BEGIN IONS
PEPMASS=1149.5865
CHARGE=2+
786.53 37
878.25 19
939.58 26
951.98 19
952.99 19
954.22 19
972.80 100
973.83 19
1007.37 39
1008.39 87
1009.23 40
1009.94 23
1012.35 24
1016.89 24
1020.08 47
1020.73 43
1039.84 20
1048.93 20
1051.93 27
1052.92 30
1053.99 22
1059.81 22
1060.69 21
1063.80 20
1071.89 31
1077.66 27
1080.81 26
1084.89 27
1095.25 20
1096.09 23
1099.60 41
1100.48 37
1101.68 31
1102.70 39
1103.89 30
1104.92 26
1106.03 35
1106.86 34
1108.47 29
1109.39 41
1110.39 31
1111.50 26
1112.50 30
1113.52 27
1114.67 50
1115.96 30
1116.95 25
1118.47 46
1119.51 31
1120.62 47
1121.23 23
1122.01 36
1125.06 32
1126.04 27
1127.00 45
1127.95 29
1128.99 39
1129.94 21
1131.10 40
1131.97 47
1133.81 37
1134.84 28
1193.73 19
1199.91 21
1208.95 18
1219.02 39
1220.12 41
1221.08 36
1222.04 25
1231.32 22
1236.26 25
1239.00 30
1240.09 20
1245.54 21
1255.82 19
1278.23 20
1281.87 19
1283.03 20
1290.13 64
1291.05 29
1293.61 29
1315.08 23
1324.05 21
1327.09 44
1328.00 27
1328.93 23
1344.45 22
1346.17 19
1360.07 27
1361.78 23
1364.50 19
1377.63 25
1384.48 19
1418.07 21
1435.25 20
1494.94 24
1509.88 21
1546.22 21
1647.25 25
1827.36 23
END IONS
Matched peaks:
786.53	y8+
972.80	y10+
1071.89	y11+
1219.02	y12+
1290.13	y13+
1418.07	y14+
1546.22	y15+
1647.25	y16+
1080.81	b9+
1327.09	b11+
1827.36	b17+
1063.80	b9-NH3+
1052.92	a9+
1009.94	b8+ or y19-H2O++
973.83	y10+ M+1
1291.05	y13+ M+1
1328.00	b11+ M+1
Candidate: FDYILTQQAFVSVDAGAPLDK
Est. probability: 90%
Next best: none in contention
PTMs: none | Monoisotopic mass: 2297.1580 Da | Intensity explained: 19% | Neutral mass: 2297.158 Da

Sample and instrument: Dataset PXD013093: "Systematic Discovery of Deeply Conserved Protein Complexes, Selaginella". Source species: Selaginella moellendorffii. The peptides come from proteins digested with trypsin. What were the spectra measured on? Orbitrap Fusion Lumos. MS2 resolution: low (0.5 m/z tolerance).